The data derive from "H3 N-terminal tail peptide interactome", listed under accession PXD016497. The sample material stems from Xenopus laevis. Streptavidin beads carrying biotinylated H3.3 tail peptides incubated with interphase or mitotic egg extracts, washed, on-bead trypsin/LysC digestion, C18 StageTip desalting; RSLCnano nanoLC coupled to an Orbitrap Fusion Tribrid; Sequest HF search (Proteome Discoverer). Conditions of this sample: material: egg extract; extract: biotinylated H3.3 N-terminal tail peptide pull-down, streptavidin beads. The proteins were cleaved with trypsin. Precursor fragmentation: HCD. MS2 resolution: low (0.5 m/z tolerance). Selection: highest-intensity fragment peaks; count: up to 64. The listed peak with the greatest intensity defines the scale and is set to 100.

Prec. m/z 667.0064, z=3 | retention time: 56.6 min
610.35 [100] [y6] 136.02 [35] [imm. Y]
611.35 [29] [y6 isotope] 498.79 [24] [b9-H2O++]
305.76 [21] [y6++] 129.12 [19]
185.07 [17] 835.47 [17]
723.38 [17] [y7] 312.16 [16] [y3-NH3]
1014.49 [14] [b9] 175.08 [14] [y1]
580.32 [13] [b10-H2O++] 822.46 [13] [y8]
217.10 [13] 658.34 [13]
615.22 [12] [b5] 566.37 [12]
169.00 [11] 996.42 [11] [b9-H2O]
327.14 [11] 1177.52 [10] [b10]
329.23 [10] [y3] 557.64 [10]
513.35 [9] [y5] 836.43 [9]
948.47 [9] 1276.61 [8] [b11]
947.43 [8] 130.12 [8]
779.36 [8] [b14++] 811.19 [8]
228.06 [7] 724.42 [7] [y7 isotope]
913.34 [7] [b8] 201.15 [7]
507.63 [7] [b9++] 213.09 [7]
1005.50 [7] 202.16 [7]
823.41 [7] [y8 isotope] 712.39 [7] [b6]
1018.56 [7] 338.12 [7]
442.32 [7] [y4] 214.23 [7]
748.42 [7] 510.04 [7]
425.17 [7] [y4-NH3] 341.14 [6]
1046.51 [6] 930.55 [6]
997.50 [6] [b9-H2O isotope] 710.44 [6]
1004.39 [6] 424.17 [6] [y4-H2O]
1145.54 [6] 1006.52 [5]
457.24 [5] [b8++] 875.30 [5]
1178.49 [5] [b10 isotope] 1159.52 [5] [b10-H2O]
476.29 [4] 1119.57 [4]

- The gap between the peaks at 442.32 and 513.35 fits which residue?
  The match is alanine (A): gap 71.03, residue mass 71.04.

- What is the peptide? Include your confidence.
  {"TNFHDPSNTYVIPAIPGR": 0.99}

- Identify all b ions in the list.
  b5, b6, b8, b9, b10, b11 and b14.

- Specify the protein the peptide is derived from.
  Nuclear pore complex protein Nup160 (XELAEV_18021930mg, A0A974HN51), residues 193 to 210 (shared; other genes: 1).